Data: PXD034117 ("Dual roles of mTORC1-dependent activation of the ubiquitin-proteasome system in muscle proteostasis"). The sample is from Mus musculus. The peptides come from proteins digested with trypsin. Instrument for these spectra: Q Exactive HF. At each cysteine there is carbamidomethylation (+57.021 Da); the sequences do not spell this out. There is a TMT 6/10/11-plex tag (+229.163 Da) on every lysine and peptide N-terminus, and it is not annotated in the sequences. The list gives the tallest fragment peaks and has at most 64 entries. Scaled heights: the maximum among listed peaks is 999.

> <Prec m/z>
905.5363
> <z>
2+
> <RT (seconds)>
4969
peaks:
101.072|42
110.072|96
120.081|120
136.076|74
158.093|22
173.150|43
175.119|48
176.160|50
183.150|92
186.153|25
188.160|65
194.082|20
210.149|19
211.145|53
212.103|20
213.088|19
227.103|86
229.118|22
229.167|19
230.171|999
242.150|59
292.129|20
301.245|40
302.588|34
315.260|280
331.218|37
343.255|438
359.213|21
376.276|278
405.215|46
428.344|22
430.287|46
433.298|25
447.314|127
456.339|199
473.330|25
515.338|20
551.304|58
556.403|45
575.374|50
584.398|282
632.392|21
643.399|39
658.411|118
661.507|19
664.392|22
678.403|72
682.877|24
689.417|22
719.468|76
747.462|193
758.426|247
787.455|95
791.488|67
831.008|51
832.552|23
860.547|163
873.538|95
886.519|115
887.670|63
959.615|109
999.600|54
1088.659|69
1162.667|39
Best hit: IIQYIVEM(ox)QAK
Match confidence: 99%
PTMs: oxidation on M8; Chemical formula: C77[13C]8H142N16[15N]2O22S
Peaks accounted for: Q immonium at 101.072 | Y immonium at 136.076 | int. VE at 229.118 | whole tag at 230.171 | int. IQ at 242.150 | int. QY at 292.129 | a1 at 315.260 | b1 at 343.255 | y1 at 376.276 | int. IQY at 405.215 | a2 at 428.344 | y2-NH3 at 430.287 | y2 at 447.314 | b2 at 456.339 | a3 at 556.403 | y3 at 575.374 | b3 at 584.398 | y4-CH4SO at 658.411 | a4 at 719.468 | b4 at 747.462 | y5-CH4SO at 787.455 | a5 at 832.552 | b5 at 860.547 | p-CH4SO++ at 873.538 | y6-CH4SO at 886.519 | b6 at 959.615 | y7-CH4SO at 999.600 | b7 at 1088.659 | y8-CH4SO at 1162.667